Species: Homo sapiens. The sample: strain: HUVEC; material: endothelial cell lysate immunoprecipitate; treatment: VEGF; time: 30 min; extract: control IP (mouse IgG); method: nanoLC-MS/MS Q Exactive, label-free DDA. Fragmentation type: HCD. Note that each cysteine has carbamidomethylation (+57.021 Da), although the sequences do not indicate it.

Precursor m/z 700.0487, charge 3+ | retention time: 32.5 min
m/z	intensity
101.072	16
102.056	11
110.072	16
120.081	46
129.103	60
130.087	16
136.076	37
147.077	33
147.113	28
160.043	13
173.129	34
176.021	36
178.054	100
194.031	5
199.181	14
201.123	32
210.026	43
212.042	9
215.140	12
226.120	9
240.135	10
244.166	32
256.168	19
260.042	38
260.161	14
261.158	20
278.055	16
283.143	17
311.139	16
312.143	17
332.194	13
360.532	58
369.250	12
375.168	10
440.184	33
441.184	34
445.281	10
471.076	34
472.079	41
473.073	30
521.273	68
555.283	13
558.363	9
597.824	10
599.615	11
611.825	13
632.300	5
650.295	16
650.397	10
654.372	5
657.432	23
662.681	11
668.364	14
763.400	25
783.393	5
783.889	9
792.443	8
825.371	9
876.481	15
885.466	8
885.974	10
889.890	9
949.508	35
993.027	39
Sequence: LSGAGEHLKTDLLLEPYNK (99%)
Modified residues: none | Explained intensity: 37% | Cleavages seen: 10 of 18 | From protein: Myosin-9 (MYH9, P35579) | Protein positions: 281-299 | Observed mass: 2097.124 Da
Peak identities: immonium E (102.056); immonium H (110.072); y1-H2O (129.103); y1-NH3 (130.087); immonium Y (136.076); y1 (147.113); a2 (173.129); b2 (201.123); b3-H2O (240.135); y2 (261.158); internal PYN (375.168); y4 (521.273); b11²⁺ (555.283); b12²⁺ (611.825); y5-H2O (632.300); b13²⁺ (668.364); y6 (763.400); y13²⁺ (792.443); y7 (876.481); y15²⁺ (885.466); y15²⁺ iso1 (885.974); y17²⁺ (949.508); y18²⁺ (993.027)